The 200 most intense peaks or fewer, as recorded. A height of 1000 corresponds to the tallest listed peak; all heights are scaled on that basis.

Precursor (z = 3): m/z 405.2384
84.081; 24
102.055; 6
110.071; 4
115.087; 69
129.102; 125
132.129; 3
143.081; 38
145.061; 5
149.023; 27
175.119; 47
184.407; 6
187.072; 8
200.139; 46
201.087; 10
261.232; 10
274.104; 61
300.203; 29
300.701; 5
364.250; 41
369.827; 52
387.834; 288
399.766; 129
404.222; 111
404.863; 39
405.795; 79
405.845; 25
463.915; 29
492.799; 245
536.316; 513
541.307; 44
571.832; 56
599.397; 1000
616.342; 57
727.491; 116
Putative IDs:
- AASGEAKPKAKR (confidence 0.99)
Modifications: none | Formula: C51H92N18O16 | Intensity explained: 73% | Bonds covered: 7 of 11 | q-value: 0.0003 | Protein: Histone H1.4 (H1-4, P43274) | Location: 111-122 | Precursor neutral mass: 1212.693 Da
Ions assigned:
m/z 84.08: Imm-K-NH3
m/z 102.06: Imm-E
m/z 115.09: a2+
m/z 143.08: b2+
m/z 145.06: int(SG)
m/z 175.12: y1+
m/z 187.07: int(GE)
m/z 200.14: int(AK)
m/z 201.09: int(EA)
m/z 274.10: int(SGE)
m/z 300.20: y5++
m/z 300.70: y5++ iso1
m/z 364.25: y6++
m/z 399.77: y7++
m/z 492.80: y9++
m/z 536.32: y10++
m/z 571.83: y11++
m/z 599.40: y5+
m/z 727.49: y6+

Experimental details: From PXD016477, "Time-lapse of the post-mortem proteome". Material from Mus musculus was analysed. The sample: strain: CBB6F1; material: mandible (dentary); genotype: wild type; treatment: post-mortem at 21 °C; time: 24 h post-mortem. Peptides were generated by digestion with trypsin. Instrument for these spectra: Q Exactive.